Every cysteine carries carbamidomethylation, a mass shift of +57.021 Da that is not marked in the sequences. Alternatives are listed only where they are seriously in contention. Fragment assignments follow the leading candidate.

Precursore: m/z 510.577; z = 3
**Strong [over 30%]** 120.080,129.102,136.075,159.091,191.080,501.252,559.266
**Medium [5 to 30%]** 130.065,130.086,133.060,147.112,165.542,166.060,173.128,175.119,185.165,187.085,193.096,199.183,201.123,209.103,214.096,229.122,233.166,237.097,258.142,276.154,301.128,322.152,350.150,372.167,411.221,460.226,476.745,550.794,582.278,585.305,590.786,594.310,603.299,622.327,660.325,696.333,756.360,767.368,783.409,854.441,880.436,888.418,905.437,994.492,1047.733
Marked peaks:
136.075  immonium Y
159.091  immonium W
559.266  y5
129.102  y1-H2O
322.152  a2
590.786  y10(2+)
147.112  y1
696.333  y6
582.278  y10-NH3(2+)
130.065  y2-NH3(2+)
258.142  y2-H2O
187.085  y3-H2O(2+)
994.492  y9
880.436  y8
767.368  y7
276.154  y2
350.150  b2
130.086  y1-NH3
Suggested sequence: YWWNLAHPADEK (0.99)
Mods: none
Molecular formula: C73H96N18O19
Calculated monoisotopic mass: 1528.7099 Da
Explained intensity: 44%
Bond coverage: 8 of 11
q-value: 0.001
Observed mass: 1528.709 Da
Order taken from the database: Y1-W2, P8-D10

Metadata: Taxon: Caenorhabditis elegans. Recorded for this sample: material: embryos; treatment: heat stress (26 °C); extract: GFP-Trap immunoprecipitation. Protein digestion was performed with trypsin. Fragmentation was carried out by HCD, with Orbitrap Exploris 480 as the instrument.